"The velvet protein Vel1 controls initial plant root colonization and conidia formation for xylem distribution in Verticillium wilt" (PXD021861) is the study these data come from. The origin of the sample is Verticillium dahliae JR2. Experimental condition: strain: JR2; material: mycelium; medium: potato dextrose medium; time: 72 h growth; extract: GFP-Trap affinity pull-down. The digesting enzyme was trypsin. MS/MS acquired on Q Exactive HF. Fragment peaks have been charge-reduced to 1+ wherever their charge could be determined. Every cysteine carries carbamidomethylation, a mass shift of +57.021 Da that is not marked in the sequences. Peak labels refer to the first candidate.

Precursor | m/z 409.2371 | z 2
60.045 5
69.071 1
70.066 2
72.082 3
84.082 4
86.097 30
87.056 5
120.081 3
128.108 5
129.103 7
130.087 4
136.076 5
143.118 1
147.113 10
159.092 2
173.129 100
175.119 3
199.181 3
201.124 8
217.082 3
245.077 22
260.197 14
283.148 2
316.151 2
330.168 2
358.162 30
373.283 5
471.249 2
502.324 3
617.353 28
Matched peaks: 60.045 (a1), 84.082 (imm K-NH3), 86.097 (imm L/I), 129.103 (y1-H2O), 130.087 (y1-NH3), 147.113 (y1), 173.129 (a2), 201.124 (b2), 217.082 (internal DE-CO), 245.077 (internal DE), 260.197 (y2), 316.151 (b3), 358.162 (internal IDE), 373.283 (y3), 471.249 (internal IDEL), 502.324 (y4), 617.353 (y5)
Call: SIDELIK
Estimated confidence: very strong, 98%
Mods: none
Calculated monoisotopic mass: 816.4593 Da
Backbone bonds with an ion: 5 of 6
From protein: Clustered mitochondria protein homolog (CLU1, A0A444RVN0)
Position in protein: 1235-1241
Protein's organism: Verticillium dahliae